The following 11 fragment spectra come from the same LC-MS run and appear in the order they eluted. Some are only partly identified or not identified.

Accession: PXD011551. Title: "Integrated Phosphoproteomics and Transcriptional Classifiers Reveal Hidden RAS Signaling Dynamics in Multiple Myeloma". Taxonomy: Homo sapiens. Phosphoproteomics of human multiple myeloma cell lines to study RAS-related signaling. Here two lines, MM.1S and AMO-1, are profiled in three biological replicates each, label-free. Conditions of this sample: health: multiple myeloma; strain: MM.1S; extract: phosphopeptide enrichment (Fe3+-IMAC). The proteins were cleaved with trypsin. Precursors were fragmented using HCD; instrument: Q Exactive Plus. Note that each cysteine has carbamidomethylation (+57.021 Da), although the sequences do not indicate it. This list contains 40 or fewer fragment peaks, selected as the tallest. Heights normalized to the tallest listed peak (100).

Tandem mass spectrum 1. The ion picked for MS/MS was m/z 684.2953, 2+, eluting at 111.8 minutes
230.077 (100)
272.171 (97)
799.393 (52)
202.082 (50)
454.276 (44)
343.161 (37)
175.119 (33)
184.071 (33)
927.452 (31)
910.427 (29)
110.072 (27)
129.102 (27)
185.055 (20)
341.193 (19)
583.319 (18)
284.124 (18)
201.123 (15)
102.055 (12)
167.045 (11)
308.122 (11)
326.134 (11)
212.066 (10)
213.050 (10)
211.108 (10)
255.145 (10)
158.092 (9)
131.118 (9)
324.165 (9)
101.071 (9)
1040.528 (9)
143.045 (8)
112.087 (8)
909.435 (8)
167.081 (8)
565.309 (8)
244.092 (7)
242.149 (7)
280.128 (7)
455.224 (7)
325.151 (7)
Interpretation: NDLQDTEIS[+79.9663]PR (confident, 99%)
Cleavages seen: 4 of 10
Fragment matches: [(175.119, "y1"), (272.171, "y2"), (230.077, "b2"), (343.161, "b3"), (158.092, "y1-NH3"), (255.145, "y2-NH3"), (341.193, "y3-H3PO4"), (454.276, "y4-H3PO4"), (583.319, "y5-H3PO4"), (799.393, "y7-H3PO4"), (927.452, "y8-H3PO4"), (1040.528, "y9-H3PO4"), (212.066, "b2-H2O"), (213.050, "b2-NH3"), (325.151, "b3-H2O"), (326.134, "b3-NH3"), (202.082, "a2"), (242.149, "internal LQ"), (244.092, "internal QD"), (101.071, "Imm-Q"), (102.055, "Imm-E"), (112.087, "Imm-R-NH3")]

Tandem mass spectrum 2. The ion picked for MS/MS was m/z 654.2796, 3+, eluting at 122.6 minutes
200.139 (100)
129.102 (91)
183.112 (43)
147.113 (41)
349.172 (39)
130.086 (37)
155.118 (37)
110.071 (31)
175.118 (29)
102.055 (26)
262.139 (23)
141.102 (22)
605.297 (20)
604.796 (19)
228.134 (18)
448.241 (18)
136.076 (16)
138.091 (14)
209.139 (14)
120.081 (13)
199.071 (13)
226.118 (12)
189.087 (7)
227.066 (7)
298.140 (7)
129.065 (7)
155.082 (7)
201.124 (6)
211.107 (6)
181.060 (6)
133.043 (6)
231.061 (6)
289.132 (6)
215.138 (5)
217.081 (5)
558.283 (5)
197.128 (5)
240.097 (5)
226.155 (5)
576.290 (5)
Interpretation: NLEDDTLS[+79.9663]ECKQVSDK (leaning, 70%) / NLEDDT[+79.9663]LSECKQVSDK (doubtful, 20%)
The fragments leave the site open.
Fragment matches, assuming the first: [(147.113, "y1"), (262.139, "y2"), (349.172, "y3"), (448.241, "y4"), (228.134, "b2"), (129.102, "y1-H2O"), (130.086, "y1-NH3"), (558.283, "y5-H2O"), (211.107, "b2-NH3"), (200.139, "a2"), (102.055, "Imm-E"), (133.043, "Imm-C(cam)")]

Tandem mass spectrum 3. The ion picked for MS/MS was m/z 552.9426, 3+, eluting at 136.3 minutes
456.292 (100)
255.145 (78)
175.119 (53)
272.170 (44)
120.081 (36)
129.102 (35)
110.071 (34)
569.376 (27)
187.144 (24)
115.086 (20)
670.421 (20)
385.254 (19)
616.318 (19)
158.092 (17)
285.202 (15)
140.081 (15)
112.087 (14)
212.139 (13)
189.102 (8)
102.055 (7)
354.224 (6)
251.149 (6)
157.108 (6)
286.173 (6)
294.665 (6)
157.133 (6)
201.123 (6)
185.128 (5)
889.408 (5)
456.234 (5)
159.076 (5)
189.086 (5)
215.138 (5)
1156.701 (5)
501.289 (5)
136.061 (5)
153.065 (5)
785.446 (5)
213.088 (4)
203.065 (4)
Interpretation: RKS[+79.9663]FDASDTLALPR (confident, 99%)
Cleavages seen: 8 of 13
Fragment matches: [(175.119, "y1"), (272.170, "y2"), (385.254, "y3"), (456.292, "y4"), (569.376, "y5"), (670.421, "y6"), (785.446, "y7"), (285.202, "b2"), (157.108, "y1-H2O"), (158.092, "y1-NH3"), (255.145, "y2-NH3"), (354.224, "b3-H3PO4"), (501.289, "b4-H3PO4"), (251.149, "b4-H3PO4++"), (616.318, "b5-H3PO4"), (889.408, "b8-H3PO4"), (157.133, "internal LA-CO"), (159.076, "internal AS"), (185.128, "internal LA"), (187.144, "internal TL-CO"), (203.065, "internal SD"), (215.138, "internal TL"), (286.173, "internal TLA"), (112.087, "Imm-R-NH3"), (120.081, "Imm-F")]

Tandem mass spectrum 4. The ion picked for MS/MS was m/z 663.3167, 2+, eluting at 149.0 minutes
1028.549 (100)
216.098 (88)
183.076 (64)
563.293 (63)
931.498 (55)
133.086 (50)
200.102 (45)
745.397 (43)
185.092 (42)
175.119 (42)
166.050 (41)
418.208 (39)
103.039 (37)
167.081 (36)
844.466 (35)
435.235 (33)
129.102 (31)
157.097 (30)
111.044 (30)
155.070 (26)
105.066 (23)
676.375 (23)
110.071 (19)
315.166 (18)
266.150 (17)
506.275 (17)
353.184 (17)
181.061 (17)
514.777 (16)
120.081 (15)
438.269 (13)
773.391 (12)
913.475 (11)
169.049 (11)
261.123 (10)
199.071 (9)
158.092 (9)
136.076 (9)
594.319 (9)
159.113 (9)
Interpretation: AQPSVS[+79.9663]LGAPYR (confident, 99%)
Cleavages seen: 6 of 11
Fragment matches: [(175.119, "y1"), (435.235, "y3"), (506.275, "y4"), (563.293, "y5"), (676.375, "y6"), (200.102, "b2"), (158.092, "y1-NH3"), (418.208, "y3-NH3"), (745.397, "y7-H3PO4"), (844.466, "y8-H3PO4"), (931.498, "y9-H3PO4"), (1028.549, "y10-H3PO4"), (514.777, "y10-H3PO4++"), (183.076, "b2-NH3"), (157.097, "internal PS-CO"), (167.081, "internal PS-H2O"), (185.092, "internal PS"), (261.123, "internal PY"), (136.076, "Imm-Y")]

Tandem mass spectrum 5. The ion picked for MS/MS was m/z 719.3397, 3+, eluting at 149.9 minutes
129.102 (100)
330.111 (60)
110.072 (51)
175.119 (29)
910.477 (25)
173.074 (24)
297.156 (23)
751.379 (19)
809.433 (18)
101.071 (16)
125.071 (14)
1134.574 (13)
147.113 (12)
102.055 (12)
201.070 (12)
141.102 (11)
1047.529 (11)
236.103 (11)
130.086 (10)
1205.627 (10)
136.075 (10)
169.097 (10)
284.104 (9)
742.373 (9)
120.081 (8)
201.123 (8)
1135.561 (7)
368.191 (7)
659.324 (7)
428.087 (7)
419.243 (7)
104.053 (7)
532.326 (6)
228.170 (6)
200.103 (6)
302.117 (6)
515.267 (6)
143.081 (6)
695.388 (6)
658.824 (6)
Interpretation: S[+79.9663]MEVKPAQASHTNYLLMR (confident, 99%)
Cleavages seen: 10 of 17
Fragment matches: [(175.119, "y1"), (419.243, "y3"), (532.326, "y4"), (695.388, "y5"), (809.433, "y6"), (910.477, "y7"), (1047.529, "y8"), (1134.574, "y9"), (751.379, "y13++"), (428.087, "b3"), (515.267, "y8-H2O++"), (658.824, "y11-NH3++"), (742.373, "y13-H2O++"), (201.070, "b2-H3PO4"), (330.111, "b3-H3PO4"), (141.102, "internal PA-CO"), (169.097, "internal PA"), (200.103, "internal AQ"), (228.170, "internal VK"), (297.156, "internal PAQ"), (368.191, "internal PAQA"), (101.071, "Imm-Q"), (102.055, "Imm-E"), (104.053, "Imm-M"), (110.072, "Imm-H"), (136.075, "Imm-Y"), (659.324, "y11-NH3++ isotope")]

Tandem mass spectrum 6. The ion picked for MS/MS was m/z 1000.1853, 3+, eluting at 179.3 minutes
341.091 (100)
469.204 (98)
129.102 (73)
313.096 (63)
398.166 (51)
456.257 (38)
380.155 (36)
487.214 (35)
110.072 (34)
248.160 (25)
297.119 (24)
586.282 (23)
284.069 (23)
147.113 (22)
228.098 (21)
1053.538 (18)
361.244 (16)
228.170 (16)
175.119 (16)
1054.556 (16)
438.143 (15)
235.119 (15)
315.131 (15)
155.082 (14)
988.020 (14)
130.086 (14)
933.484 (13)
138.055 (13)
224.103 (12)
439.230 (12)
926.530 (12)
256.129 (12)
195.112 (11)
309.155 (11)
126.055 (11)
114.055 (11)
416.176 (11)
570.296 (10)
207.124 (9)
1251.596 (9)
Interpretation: [+42.0106]-ANSTAVVKIPGTPGAGGRLS[+79.9663]PENNQVLTK (leaning, 80%) / [+42.0106]-ANSTAVVKIPGT[+79.9663]PGAGGRLSPENNQVLTK (doubtful, 10%)
The fragments leave the site open.
Fragment matches, assuming the first: [(147.113, "y1"), (248.160, "y2"), (361.244, "y3"), (114.055, "b1"), (228.098, "b2"), (315.131, "b3"), (416.176, "b4"), (487.214, "b5"), (586.282, "b6"), (926.530, "b9"), (129.102, "y1-H2O"), (130.086, "y1-NH3"), (988.020, "y20-H3PO4++"), (297.119, "b3-H2O"), (398.166, "b4-H2O"), (469.204, "b5-H2O"), (256.129, "internal PGT")]

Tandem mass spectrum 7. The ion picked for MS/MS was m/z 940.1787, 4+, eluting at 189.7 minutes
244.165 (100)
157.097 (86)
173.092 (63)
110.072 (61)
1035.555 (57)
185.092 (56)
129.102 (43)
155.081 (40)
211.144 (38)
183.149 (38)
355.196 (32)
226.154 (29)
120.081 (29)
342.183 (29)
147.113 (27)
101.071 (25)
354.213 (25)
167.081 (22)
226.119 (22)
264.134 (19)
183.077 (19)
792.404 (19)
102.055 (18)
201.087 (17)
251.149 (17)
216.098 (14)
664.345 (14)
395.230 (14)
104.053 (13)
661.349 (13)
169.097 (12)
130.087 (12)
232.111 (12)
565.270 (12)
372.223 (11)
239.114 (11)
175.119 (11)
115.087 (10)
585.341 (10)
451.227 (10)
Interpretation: EAPSPLMIHS[+79.9663]PQMSQFQSLTHQS[+79.9663]PPQQNVQPK (doubtful, 20%) / EAPS[+79.9663]PLMIHSPQMSQFQSLTHQS[+79.9663]PPQQNVQPK (doubtful, 15%)
The fragments leave the site open.
Fragment matches, assuming the first: [(147.113, "y1"), (244.165, "y2"), (372.223, "y3"), (585.341, "y5"), (1035.555, "y9"), (201.087, "b2"), (129.102, "y1-H2O"), (130.087, "y1-NH3"), (226.154, "y2-H2O"), (354.213, "y3-H2O"), (355.196, "y3-NH3"), (183.077, "b2-H2O"), (102.055, "a1"), (173.092, "a2"), (157.097, "internal PS-CO"), (167.081, "internal PS-H2O"), (169.097, "internal AP"), (183.149, "internal PL-CO"), (185.092, "internal PS"), (211.144, "internal PL"), (216.098, "internal SQ"), (226.119, "internal PQ"), (239.114, "internal TH"), (251.149, "internal IH"), (342.183, "internal PLM"), (395.230, "internal PSPL"), (451.227, "internal PPQQ"), (565.270, "internal PPQQN"), (664.345, "internal PPQQNV"), (101.071, "Imm-Q"), (104.053, "Imm-M"), (110.072, "Imm-H"), (120.081, "Imm-F")]

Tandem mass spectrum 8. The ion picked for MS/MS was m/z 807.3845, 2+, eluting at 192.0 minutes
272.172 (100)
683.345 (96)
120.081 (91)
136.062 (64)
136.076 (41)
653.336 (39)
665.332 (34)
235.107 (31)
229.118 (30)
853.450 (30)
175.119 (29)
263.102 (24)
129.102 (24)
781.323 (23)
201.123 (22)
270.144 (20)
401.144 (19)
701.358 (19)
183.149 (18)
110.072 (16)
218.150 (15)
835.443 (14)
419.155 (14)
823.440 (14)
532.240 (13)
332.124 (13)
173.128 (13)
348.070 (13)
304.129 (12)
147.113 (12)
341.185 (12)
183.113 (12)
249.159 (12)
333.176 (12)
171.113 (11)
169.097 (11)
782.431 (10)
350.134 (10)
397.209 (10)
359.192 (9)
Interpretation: IDFSSIAVPGTSS[+79.9663]PR (leaning, 80%) / IDFSSIAVPGTS[+79.9663]SPR (doubtful, 5%)
The fragments leave the site open.
Fragment matches, assuming the first: [(175.119, "y1"), (272.172, "y2"), (781.323, "y7"), (229.118, "b2"), (683.345, "y7-H3PO4"), (782.431, "y8-H3PO4"), (853.450, "y9-H3PO4"), (532.240, "b5-H2O"), (201.123, "a2"), (171.113, "internal AV"), (235.107, "internal FS"), (263.102, "internal DF"), (332.124, "internal DFS-H2O"), (350.134, "internal DFS"), (359.192, "internal SSIA"), (120.081, "Imm-F")]

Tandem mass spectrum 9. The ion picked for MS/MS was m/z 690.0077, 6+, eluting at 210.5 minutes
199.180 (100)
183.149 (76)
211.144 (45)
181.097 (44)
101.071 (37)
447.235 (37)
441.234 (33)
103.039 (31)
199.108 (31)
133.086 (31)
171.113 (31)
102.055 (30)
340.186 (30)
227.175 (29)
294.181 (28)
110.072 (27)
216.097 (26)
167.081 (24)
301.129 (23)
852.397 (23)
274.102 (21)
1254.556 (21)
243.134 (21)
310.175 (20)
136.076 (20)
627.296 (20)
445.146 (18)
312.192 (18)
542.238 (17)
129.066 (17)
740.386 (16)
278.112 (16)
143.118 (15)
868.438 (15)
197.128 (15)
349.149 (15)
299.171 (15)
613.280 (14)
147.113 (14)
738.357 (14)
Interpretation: IIPTLEEGLQLPS[+79.9663]PTATSQLPLESDAVECLNYQHYK (doubtful, 35%) / IIPTLEEGLQLPSPTATS[+79.9663]QLPLESDAVECLNYQHYK (doubtful, 5%)
The fragments leave the site open.
Fragment matches, assuming the first: [(147.113, "y1"), (310.175, "y2"), (447.235, "y3"), (738.357, "y5"), (852.397, "y6"), (1254.556, "y9"), (227.175, "b2"), (199.180, "a2"), (274.102, "internal SDA"), (294.181, "internal IPT-H2O"), (299.171, "internal GLQ"), (312.192, "internal IPT"), (340.186, "internal PLE"), (441.234, "internal PTLE"), (613.280, "internal PLESDA"), (627.296, "internal PTLEEG"), (101.071, "Imm-Q"), (102.055, "Imm-E"), (110.072, "Imm-H"), (136.076, "Imm-Y")]

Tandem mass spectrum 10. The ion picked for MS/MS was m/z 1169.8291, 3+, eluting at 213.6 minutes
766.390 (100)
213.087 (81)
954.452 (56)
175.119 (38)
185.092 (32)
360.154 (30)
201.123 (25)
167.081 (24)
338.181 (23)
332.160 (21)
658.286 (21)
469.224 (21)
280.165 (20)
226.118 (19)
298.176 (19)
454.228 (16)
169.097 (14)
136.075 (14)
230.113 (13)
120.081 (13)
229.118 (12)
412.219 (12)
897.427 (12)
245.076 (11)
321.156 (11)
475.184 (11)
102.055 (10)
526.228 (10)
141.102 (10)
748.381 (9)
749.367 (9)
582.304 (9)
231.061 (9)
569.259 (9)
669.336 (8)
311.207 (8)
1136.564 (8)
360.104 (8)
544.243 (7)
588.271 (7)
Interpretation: DLPDFPSINMDPAGLDDEDDTS[+79.9663]IGMPSLMYR (leaning, 65%) / DLPDFPS[+79.9663]INMDPAGLDDEDDTSIGMPSLMYR (doubtful, 15%) / DLPDFPSINMDPAGLDDEDDT[+79.9663]SIGMPSLMYR (doubtful, 5%)
The fragments leave the site open.
Fragment matches, assuming the first: [(175.119, "y1"), (338.181, "y2"), (469.224, "y3"), (582.304, "y4"), (669.336, "y5"), (766.390, "y6"), (897.427, "y7"), (954.452, "y8"), (229.118, "b2"), (588.271, "b5"), (321.156, "y2-NH3"), (748.381, "y6-H2O"), (749.367, "y6-NH3"), (1136.564, "y10-H3PO4"), (201.123, "a2"), (298.176, "a3"), (141.102, "internal PA-CO"), (167.081, "internal PS-H2O"), (169.097, "internal PA"), (185.092, "internal PS"), (213.087, "internal PD"), (226.118, "internal PAG"), (231.061, "internal DD"), (245.076, "internal DE"), (332.160, "internal FPS"), (360.104, "internal DDE"), (360.154, "internal PDF"), (412.219, "internal PSIN"), (454.228, "internal PAGLD"), (544.243, "internal PDFPS"), (569.259, "internal PAGLDD"), (658.286, "internal PSINMD"), (102.055, "Imm-E"), (120.081, "Imm-F"), (136.075, "Imm-Y")]

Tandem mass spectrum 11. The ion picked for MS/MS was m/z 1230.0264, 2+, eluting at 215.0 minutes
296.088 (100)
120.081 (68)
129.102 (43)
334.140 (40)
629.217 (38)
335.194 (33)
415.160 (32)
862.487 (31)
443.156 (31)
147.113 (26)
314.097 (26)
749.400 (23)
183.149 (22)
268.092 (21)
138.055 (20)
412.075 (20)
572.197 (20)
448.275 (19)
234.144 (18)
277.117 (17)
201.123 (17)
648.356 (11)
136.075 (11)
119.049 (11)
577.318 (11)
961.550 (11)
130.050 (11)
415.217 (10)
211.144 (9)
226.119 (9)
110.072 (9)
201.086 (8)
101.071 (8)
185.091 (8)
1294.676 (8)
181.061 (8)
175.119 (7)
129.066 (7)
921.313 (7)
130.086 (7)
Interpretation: [+42.0106]-S[+79.9663]SDFEGYEQDFAVLTAEITSK (tentative, 55%) / [+42.0106]-SS[+79.9663]DFEGYEQDFAVLTAEITSK (tentative, 45%)
The fragments leave the site open.
Fragment matches, assuming the first: [(147.113, "y1"), (234.144, "y2"), (335.194, "y3"), (448.275, "y4"), (577.318, "y5"), (648.356, "y6"), (749.400, "y7"), (862.487, "y8"), (961.550, "y9"), (1294.676, "y12"), (412.075, "b3"), (129.102, "y1-H2O"), (130.086, "y1-NH3"), (314.097, "b3-H3PO4"), (334.140, "internal FEG"), (415.217, "internal LTAE"), (101.071, "Imm-Q"), (120.081, "Imm-F"), (136.075, "Imm-Y")]